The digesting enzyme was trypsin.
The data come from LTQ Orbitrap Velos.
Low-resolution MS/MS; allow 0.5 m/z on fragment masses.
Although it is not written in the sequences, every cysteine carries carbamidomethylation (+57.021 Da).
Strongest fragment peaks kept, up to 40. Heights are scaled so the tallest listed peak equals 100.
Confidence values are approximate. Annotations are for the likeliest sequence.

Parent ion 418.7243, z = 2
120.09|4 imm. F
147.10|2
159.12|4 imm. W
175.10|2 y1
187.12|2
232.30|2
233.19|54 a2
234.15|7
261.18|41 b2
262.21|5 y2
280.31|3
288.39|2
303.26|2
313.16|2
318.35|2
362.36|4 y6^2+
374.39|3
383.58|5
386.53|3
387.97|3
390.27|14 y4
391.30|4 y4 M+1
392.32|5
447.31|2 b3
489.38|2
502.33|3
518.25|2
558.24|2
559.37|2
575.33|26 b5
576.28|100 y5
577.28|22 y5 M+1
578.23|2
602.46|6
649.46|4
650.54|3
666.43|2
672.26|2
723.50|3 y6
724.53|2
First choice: LFWAGSR (very high)
Modifications: none; Formula: C40H57N11O9; Bonds covered: 5 of 6; Order not fixed by the main ion series: A4-G5